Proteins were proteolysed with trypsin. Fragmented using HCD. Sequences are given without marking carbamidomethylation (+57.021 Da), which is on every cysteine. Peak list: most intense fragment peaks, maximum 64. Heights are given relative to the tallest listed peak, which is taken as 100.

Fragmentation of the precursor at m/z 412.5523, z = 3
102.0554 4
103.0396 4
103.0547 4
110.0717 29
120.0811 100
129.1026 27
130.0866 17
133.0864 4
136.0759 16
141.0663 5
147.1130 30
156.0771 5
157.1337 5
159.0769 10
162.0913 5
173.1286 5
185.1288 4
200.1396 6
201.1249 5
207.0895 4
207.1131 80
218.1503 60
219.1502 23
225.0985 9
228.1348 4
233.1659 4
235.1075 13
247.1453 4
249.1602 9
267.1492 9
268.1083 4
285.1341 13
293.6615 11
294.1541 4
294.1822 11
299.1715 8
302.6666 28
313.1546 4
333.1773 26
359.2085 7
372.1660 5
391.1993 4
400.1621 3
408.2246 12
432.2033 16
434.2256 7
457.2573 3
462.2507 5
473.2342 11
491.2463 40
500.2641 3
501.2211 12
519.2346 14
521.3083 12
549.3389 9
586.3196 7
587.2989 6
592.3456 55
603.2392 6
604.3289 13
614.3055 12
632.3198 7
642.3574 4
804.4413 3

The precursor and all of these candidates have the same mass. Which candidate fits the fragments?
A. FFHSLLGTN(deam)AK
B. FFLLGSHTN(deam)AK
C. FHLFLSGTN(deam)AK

Answer: A
The b and y ions that match come to 12 for A, 6 for B and 6 for C.

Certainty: good, 95%
Ions assigned: imm. F (120.0811), y2 (218.1503), y5 (491.2463), y1 (147.1130), imm. H (110.0717), y6++ (302.6666), y1-H2O (129.1026), y3 (333.1773), y1-NH3 (130.0866), b3 (432.2033), b4 (519.2346), y6 (604.3289), internal FH (285.1341), b5-H2O (614.3055), b4-H2O (501.2211), y6-H2O++ (293.6615), y5-H2O (473.2342), internal GT (159.0769), internal HS (225.0985), a2 (267.1492), b5 (632.3198), y7++ (359.2085), y6-H2O (586.3196), y4 (434.2256), y6-NH3 (587.2989), y2-H2O (200.1396), internal FHS (372.1660), internal GT-H2O (141.0663), y2-NH3 (201.1249), y9-H2O++ (462.2507), internal HS-H2O (207.0895), y6-NH3++ (294.1541), y8 (804.4413)